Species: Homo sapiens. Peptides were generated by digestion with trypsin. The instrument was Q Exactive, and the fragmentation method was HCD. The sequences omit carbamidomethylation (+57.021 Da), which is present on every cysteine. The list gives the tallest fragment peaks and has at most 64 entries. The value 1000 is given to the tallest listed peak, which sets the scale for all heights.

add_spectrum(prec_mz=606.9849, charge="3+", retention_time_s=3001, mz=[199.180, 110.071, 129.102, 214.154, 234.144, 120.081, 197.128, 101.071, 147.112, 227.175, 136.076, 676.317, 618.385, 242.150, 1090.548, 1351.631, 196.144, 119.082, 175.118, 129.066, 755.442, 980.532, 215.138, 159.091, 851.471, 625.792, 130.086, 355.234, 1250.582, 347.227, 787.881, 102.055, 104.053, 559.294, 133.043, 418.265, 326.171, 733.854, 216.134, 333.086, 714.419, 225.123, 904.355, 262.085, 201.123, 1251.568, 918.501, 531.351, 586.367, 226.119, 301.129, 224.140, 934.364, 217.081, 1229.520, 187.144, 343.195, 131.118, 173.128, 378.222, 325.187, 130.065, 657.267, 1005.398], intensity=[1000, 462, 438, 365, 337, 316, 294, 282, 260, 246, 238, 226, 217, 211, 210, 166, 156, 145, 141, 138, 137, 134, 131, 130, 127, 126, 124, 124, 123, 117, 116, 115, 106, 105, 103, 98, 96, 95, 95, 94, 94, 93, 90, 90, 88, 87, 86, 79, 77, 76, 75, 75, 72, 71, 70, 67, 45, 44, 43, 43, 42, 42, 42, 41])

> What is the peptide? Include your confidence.
IIQITCGDYHSLALSK
Match confidence: very strong

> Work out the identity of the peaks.
y1: 147.11
y2: 234.14
y3: 347.23
y4: 418.27
y5: 531.35
y6: 618.39
y7: 755.44
y7++: 378.22
y8: 918.50
y10: 1090.55
y11: 1250.58
y11++: 625.79
y12: 1351.63
y12++: 676.32
b2: 227.18
b3: 355.23
y1-H2O: 129.10
y1-NH3: 130.09
y2-H2O: 216.13
y4-NH3++: 201.12
y14-H2O++: 787.88
a2: 199.18
internal IT-CO: 187.14
internal IT-H2O: 197.13
internal IQ-CO: 214.15
internal IT: 215.14
internal IQ: 242.15
internal TC: 262.09
internal YH: 301.13
internal QIT-H2O: 325.19
internal CGD: 333.09
internal QIT: 343.20
imm Q: 101.07
imm H: 110.07
imm C(cam): 133.04
imm Y: 136.08

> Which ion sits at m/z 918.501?
m/z 918.501 is due to y8, that is, the last 8 residues (YHSLALSK), charge 1+.

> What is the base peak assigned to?
m/z: 199.180 | Ion: a2 | Description: the first 2 residues (II), charge 1+, minus CO

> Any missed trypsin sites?
Missed sites: 0.

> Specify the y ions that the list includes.
y1, y2, y3, y4, y5, y6, y7, y8, y10, y11 and y12.